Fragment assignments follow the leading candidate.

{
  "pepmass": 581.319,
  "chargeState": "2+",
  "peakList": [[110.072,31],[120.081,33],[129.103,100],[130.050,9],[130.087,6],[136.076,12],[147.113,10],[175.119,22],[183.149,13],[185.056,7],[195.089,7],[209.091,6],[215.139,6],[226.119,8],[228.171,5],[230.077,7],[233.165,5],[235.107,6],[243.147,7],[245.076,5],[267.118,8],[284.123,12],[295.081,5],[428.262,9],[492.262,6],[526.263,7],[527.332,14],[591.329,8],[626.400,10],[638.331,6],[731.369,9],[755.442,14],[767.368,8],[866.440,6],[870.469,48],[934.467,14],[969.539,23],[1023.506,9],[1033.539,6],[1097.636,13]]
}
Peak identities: {"870.469": "y8-CH4SO+", "969.539": "y9-CH4SO+", "175.119": "y1+", "934.467": "y8+", "527.332": "y5-CH4SO+", "755.442": "y7-CH4SO+", "626.400": "y6-CH4SO+", "428.262": "y4-CH4SO+", "591.329": "y5+", "492.262": "y4+", "1033.539": "y9+", "228.171": "b2+"}
Possible sequences:
1. KVDEVVGIM[Oxidation]R, strong, 90%
PTMs: oxidation on M9 | Molecular formula: C49H88N14O16S | Calculated monoisotopic mass: 1160.6223 Da | Bonds covered: 5 of 9 | Neutral mass: 1160.623 Da

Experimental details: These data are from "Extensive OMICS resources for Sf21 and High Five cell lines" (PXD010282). Organisms in this study: Spodoptera frugiperda and Trichoplusia ni. The protease here was trypsin. Peaks come from MaxQuant's processed lists, in which most multiply charged fragments are given as 1+.